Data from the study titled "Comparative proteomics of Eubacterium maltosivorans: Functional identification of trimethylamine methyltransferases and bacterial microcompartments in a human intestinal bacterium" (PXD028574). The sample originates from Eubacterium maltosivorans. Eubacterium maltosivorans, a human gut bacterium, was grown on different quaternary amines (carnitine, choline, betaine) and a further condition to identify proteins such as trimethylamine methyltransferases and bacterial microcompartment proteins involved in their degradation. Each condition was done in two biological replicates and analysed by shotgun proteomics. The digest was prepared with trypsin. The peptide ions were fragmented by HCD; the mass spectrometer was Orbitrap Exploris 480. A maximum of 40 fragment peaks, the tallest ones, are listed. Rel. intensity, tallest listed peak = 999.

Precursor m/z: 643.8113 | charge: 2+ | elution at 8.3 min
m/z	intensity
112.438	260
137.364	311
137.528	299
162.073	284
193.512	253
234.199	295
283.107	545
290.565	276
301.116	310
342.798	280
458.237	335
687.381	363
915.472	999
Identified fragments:
| m/z | ion |
|---|---|
| 687.381 | y7+ |
| 915.472 | y9+ |
| 458.237 | y9++ |
| 301.116 | b3+ |
| 283.107 | b3-H2O+ |
Match: ENGAPMNAGAVQK
Confidence: 90%
Modified residues: none; Elemental formula: C52H87N17O19S; Theoretical neutral mass: 1285.6085 Da; Precursor error: -0.3 ppm; Organism: Eubacterium maltosivorans; Order taken from the database: E1-G3, P5-M6, N7-K13